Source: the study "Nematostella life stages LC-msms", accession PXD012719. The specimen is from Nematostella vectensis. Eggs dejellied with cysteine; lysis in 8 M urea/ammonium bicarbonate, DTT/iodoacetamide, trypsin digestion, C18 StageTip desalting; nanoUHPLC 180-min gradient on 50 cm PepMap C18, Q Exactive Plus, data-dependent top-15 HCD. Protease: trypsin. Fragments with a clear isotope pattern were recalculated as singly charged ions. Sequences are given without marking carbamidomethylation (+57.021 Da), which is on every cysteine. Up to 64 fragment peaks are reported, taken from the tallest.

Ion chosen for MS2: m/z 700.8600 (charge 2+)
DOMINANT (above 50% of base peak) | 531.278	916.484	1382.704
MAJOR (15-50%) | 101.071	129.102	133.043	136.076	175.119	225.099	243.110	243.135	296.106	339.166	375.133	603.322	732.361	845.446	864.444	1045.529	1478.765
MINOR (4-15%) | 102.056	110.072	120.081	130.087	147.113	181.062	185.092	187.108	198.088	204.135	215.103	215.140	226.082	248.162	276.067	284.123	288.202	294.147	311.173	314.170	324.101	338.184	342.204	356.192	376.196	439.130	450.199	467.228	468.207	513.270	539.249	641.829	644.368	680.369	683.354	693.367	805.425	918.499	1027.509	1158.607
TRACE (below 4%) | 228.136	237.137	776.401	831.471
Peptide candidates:
1. QNLEALENLNSR	99%
Molecular formula: C57H97N19O22
Monoisotopic mass: 1399.7056 Da
Precursor error: -0.1 ppm
Matched intensity: 40%
Bond coverage: 8 of 11
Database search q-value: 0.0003
Protein: Importin N-terminal domain-containing protein (NEMVEDRAFT_v1g205085, A7S0X1)
Protein positions: 983-994
Measured neutral mass: 1399.705 Da
Order taken from the database: Q1-N2, N8-L9, N10-S11
Fragment ions: {"175.12": "y1", "376.20": "y3", "603.32": "y5", "732.36": "y6", "845.45": "y7", "916.48": "y8", "1045.53": "y9", "1158.61": "y10", "243.11": "b2", "356.19": "b3", "1027.51": "y9-18", "225.10": "b2-18", "226.08": "b2-17", "338.18": "b3-18", "339.17": "b3-17", "467.23": "b4-18", "468.21": "b4-17", "539.25": "b5-17", "101.07": "a1", "314.17": "internal LEA", "102.06": "imm. E"}